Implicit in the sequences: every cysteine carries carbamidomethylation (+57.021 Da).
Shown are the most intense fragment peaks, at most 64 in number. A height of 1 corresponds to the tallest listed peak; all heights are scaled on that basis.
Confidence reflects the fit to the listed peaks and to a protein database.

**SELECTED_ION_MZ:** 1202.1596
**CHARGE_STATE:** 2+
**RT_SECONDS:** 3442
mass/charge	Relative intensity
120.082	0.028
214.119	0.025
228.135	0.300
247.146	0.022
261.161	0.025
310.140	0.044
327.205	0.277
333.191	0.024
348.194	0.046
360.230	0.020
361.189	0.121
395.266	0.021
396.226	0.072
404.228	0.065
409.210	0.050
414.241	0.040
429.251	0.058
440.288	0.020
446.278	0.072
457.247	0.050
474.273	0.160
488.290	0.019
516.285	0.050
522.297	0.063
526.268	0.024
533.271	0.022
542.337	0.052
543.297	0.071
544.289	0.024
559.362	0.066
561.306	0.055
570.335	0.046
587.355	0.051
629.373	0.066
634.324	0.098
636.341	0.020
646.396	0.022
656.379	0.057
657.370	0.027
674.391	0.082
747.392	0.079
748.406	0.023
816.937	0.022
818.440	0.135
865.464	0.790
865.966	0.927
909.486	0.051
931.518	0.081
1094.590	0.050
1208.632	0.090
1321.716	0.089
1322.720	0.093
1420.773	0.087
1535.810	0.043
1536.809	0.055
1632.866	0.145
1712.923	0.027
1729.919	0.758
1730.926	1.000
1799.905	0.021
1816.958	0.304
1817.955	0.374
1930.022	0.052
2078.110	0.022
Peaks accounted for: 1730.926 (y16+i); 865.966 (y16^2+i); 865.464 (y16^2); 1729.919 (y16); 1817.955 (y17+i); 1816.958 (y17); 228.135 (b2); 327.205 (b3); 474.273 (b4); 1632.866 (y15); 818.440 (y8); 361.189 (int(NVF)); 634.324 (y6); 1322.720 (y12+i); 1208.632 (y11); 1321.716 (y12); 1420.773 (y13); 674.391 (b6); 931.518 (y9); 446.278 (a4); 559.362 (a5); 404.228 (y4); 522.297 (int(PPDVI)); 656.379 (b6-H2O); 1536.809 (y14+i); 1930.022 (y18); 587.355 (b5); 409.210 (int(PPDV)); 457.247 (b4-NH3); 1094.590 (y10); 570.335 (b5-NH3); 348.194 (int(FLS)); 310.140 (int(PPD)); 1535.810 (y14); 120.082 (imm. F); 657.370 (b6-NH3); 261.161 (int(FL)); 214.119 (int(NV)); 333.191 (y3); 533.271 (y5); 247.146 (int(VF)); 816.937 (y15^2); 646.396 (a6); 636.341 (int(PPDVIN)); 360.230 (int(VFL))
Likeliest peptide: LNVFLSPPDVINYLALTEATGR (99%)
Mods: none
Elemental formula: C110H175N27O33
Monoisotopic mass: 2402.2846 Da
Intensity explained: 90%
Cleavages seen: 17 of 21
From protein: Pleckstrin homology domain-containing family S member 1 (PLEKHS1, Q5SXH7)
Protein positions: 321-342
Taxon: Homo sapiens

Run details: Source organism: Homo sapiens. The enzyme used for digestion was trypsin. The method of fragmentation was HCD.